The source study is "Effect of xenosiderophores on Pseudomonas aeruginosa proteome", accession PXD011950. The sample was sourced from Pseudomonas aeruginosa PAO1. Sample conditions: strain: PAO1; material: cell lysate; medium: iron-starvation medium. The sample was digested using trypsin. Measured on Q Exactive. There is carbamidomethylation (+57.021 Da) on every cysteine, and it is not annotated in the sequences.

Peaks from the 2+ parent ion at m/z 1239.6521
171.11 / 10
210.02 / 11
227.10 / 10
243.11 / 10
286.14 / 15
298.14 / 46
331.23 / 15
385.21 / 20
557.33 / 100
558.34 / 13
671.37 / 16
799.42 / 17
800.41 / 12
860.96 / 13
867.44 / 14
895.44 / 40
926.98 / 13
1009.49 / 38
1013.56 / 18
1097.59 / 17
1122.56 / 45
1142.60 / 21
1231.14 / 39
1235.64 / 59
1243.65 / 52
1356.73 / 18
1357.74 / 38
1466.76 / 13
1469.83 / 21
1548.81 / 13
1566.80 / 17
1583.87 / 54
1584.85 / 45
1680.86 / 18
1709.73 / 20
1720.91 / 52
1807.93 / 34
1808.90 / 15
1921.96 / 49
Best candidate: GIDVLEMHNLLTETIQNPEALK
How sure: secure
PTMs: none
Theoretical neutral mass: 2477.2836 Da
Precursor error: +2.4 ppm
Matched intensity: 79%
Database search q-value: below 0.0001
Protein: Arginine deiminase (arcA, P13981)
Position in protein: 66-87
Species: Pseudomonas aeruginosa
Precursor neutral mass: 2477.290 Da
Residues whose order the peaks leave open: G1-I2, L5-M7, P18-E19, A20-K22
Annotation:
171.11 → b2
227.10 → int PE
243.11 → int QN
286.14 → b3
298.14 → int PEA
331.23 → y3
385.21 → b4
557.33 → y5
671.37 → y6
799.42 → y7
860.96 → y15(2+)
867.44 → a8
895.44 → b8
1009.49 → b9
1013.56 → y9
1122.56 → b10
1142.60 → y10
1231.14 → precursor-NH3(2+)
1235.64 → b11
1243.65 → y11
1356.73 → y12
1469.83 → y13
1566.80 → b14
1583.87 → y14
1720.91 → y15
1807.93 → b16
1921.96 → b17